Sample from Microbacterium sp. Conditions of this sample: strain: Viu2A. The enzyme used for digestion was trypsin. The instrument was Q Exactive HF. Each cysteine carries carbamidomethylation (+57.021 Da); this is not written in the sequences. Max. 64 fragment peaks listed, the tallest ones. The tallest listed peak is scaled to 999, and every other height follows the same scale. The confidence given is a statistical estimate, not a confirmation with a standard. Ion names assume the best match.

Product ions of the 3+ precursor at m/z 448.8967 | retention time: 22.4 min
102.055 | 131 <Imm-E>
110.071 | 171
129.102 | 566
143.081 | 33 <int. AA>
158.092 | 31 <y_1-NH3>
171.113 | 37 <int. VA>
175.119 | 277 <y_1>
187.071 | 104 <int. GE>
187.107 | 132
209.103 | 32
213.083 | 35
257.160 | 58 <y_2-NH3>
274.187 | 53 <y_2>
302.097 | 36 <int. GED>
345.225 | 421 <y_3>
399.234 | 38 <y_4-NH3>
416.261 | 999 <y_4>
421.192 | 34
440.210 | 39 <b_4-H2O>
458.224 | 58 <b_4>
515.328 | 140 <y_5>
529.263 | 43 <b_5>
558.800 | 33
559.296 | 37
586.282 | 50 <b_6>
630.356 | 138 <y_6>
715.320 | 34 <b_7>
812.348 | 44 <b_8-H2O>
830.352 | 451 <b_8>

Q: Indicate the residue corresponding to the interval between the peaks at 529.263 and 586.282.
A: Observed 57.019, residue mass 57.021, matched to glycine (G).

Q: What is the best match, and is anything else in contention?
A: KAEEAGEDVAAVR (0.99)

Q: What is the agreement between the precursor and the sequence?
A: Computed m/z 448.8966, giving +0.1 ppm error.

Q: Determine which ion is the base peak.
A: That's y_4 at m/z 416.261, in other words the last 4 residues (AAVR), charge 1+.